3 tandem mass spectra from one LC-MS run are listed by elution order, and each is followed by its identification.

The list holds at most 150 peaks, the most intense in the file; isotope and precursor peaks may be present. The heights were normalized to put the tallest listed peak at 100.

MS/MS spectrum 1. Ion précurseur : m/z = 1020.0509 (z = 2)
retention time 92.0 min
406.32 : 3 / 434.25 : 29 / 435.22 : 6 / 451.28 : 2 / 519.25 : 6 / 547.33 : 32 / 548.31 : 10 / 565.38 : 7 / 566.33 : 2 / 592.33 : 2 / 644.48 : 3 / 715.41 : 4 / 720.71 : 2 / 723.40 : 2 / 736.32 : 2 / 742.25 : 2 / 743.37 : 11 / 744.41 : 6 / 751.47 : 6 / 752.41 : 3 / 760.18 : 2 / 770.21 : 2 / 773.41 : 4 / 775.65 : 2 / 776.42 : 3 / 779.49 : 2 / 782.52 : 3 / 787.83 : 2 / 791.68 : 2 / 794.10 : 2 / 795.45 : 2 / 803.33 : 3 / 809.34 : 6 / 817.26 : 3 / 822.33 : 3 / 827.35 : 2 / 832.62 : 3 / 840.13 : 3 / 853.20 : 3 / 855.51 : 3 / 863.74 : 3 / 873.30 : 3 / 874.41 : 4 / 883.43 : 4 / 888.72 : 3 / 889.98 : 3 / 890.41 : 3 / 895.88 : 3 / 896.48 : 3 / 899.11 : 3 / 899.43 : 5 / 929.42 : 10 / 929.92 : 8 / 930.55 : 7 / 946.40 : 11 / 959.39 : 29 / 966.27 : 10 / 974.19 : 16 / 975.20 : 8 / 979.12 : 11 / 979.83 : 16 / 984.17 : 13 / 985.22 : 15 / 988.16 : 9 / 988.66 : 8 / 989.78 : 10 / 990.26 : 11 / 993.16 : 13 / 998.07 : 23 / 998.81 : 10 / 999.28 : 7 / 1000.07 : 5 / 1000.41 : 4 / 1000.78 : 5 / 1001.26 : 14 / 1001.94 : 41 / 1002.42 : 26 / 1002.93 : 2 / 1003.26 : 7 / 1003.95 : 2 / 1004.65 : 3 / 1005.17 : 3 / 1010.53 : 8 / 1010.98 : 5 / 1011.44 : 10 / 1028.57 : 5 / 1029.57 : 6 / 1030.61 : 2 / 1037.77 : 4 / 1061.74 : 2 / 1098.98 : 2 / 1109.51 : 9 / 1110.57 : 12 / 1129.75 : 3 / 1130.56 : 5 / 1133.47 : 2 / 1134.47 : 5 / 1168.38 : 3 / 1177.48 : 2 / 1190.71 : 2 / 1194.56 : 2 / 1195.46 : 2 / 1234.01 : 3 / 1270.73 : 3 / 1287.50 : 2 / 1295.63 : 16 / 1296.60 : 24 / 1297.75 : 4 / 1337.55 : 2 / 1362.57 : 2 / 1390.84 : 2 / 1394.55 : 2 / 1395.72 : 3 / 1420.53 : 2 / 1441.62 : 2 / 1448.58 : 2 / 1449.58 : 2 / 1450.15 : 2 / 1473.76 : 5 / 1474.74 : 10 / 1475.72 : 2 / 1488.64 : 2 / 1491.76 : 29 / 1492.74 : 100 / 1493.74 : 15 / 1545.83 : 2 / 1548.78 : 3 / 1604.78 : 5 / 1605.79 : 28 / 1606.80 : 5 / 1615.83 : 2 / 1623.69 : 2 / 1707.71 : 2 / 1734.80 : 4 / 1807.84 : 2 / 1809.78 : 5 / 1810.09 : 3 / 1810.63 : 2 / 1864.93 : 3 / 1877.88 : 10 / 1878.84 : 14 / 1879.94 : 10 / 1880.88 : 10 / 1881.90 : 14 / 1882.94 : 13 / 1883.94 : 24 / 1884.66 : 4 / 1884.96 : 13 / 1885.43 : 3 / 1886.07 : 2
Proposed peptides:
1) [+304.2071]-ELPVWVTSAGEAATFR as its M+1 isotope (very strong, 99%)
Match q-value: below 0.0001
Organism: Streptomyces formicae
Fragment assignments: b1 434.25; b1 isotope 435.22; a2 519.25; b2 547.33; y5 565.38; y5 isotope 566.33; b3 644.48; a4 715.41; b4 743.37; b4 isotope 744.41; y7 751.47; y7 isotope 752.41; y8 822.33; b5 929.42; b6 1028.57; y11 1109.51; b7 1129.75; y12 1295.63; y14-NH3 1474.74; y14-NH3 isotope 1475.72; y14 1491.76; y15 1604.78; b13 1615.83

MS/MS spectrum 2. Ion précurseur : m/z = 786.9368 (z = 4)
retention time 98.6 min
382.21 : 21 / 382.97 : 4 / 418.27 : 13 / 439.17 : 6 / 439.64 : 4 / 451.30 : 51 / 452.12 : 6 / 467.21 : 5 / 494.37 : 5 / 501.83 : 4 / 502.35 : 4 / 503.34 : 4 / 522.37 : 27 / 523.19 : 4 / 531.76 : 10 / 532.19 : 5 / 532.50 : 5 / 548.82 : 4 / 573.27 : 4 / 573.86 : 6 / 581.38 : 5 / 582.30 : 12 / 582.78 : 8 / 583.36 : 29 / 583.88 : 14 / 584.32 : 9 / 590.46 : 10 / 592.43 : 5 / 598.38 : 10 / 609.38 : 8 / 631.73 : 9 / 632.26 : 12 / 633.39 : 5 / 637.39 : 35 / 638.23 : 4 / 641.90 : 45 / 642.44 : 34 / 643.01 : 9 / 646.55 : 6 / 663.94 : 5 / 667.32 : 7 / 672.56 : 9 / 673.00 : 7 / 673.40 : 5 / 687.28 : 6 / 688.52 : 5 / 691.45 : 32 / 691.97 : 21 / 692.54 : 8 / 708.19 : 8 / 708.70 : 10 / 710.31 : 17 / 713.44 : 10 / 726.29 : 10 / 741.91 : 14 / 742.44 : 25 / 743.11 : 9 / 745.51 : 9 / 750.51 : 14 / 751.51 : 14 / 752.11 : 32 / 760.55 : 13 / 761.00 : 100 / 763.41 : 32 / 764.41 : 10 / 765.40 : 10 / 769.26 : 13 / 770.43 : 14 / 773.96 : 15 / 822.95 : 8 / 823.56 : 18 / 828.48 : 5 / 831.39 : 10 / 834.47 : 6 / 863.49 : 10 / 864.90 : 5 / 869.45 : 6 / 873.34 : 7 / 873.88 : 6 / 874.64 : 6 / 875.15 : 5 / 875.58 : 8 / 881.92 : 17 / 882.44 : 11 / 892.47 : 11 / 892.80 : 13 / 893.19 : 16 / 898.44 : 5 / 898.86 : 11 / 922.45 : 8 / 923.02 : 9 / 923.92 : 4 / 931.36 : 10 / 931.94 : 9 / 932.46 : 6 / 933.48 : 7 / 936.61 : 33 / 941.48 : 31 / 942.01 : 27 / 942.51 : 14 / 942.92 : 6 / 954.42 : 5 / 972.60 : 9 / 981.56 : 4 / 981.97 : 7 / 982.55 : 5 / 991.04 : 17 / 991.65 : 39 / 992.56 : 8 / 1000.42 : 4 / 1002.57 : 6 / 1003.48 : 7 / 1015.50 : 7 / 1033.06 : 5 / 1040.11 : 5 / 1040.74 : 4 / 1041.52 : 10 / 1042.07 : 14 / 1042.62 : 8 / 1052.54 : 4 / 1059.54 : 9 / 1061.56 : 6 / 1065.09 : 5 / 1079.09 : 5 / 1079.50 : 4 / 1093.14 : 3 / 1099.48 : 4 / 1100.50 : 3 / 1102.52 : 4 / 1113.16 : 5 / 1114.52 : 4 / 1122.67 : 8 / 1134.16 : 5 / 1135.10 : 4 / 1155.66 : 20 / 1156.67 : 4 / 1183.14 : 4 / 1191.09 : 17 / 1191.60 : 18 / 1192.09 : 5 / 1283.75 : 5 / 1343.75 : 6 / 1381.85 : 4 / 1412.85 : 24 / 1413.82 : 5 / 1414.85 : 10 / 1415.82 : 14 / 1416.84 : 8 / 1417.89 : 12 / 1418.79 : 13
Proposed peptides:
1) [+304.2071]-ATLPFVSYVVTDGNLVTGQNPGSAK[+304.2071] as its M+1 isotope (very strong, 99%)
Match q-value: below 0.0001
Organism: Streptomyces formicae
Fragment assignments: y1 451.30; y1 isotope 452.12; y2 522.37; y2 isotope 523.19; b3 590.46; y3 609.38; b9²⁺ 641.90; b4 687.28; b10²⁺ 691.45; y12²⁺ or y5-H2O 745.51; y5 763.41; y5 isotope 764.41; y13²⁺ 773.96; y14²⁺ 831.39; b5 834.47; y15²⁺ 881.92; y16²⁺ 931.36; b6 933.48; b15²⁺ 941.48; b16²⁺ 991.04; b17²⁺ 1041.52; y20²⁺ or a8 1155.66; b20²⁺ 1191.09; b10 1381.85

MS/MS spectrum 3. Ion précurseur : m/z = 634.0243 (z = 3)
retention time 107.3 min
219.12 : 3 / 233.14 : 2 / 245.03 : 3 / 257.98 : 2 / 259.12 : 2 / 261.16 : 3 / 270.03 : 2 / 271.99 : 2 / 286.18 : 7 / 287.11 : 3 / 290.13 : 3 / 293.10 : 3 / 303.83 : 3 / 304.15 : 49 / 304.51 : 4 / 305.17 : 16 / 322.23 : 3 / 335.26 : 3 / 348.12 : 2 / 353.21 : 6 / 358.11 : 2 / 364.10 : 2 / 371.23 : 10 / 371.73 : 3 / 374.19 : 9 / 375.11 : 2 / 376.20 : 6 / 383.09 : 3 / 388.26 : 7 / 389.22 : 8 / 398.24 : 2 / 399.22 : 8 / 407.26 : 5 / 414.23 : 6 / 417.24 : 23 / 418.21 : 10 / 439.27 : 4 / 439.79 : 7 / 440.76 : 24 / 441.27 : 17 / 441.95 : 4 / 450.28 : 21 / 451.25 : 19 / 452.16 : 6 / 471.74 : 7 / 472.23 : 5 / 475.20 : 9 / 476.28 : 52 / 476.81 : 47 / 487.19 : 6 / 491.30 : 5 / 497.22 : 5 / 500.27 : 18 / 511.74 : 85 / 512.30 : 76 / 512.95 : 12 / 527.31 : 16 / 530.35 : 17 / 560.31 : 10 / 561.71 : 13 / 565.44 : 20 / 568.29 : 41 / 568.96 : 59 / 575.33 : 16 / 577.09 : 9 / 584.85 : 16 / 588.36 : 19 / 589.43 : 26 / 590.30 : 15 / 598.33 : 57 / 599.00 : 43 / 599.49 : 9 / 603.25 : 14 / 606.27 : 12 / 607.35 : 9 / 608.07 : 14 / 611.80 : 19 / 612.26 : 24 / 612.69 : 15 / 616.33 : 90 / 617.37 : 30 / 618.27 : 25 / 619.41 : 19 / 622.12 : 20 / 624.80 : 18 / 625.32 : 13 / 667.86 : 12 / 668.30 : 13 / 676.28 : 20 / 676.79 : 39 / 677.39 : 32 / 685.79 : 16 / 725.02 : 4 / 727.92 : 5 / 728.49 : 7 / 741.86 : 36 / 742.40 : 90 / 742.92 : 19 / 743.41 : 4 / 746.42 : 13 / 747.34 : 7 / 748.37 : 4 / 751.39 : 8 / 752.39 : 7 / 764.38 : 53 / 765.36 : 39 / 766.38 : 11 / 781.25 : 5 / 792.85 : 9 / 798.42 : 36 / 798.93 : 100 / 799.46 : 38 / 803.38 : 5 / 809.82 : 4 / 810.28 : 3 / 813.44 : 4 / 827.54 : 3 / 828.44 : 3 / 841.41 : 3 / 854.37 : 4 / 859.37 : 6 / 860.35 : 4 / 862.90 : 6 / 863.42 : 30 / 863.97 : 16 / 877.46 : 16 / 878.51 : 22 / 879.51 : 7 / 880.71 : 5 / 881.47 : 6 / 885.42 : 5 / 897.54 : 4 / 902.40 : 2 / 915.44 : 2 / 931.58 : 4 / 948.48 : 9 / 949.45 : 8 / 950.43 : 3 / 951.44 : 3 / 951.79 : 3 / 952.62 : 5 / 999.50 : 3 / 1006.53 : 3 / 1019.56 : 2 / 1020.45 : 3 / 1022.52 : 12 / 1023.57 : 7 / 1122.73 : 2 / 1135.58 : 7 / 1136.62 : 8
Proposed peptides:
1) [+304.2071]-VALYEAALSM[+15.9949]LLER as its M+1 isotope (very strong, 99%)
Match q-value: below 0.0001
Organism: Streptomyces formicae
Fragment assignments: y2 304.15; y3 417.24; b2 or y8²⁺ 475.20; b7²⁺ 511.74; y4 530.35; a3 560.31; b8²⁺ 568.29; b3 588.36; b9²⁺ 611.80; y5 677.39; b11²⁺ 742.40; y6-H2O 746.42; b4 751.39; y6 764.38; b12²⁺ 798.93; y7 877.46; y8 948.48; y9 1019.56; b7 1022.52; b7 isotope 1023.57; b8 1135.58

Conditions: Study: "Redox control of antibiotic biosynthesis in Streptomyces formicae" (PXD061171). Species: Streptomyces formicae. Recorded for this sample: material: whole-cell biomass; medium: SFM agar; time: 5 days growth. The enzyme used for digestion was trypsin. The instrument was Orbitrap Eclipse, and the fragmentation method was CID. Expect fragment mass errors of up to 0.5 m/z.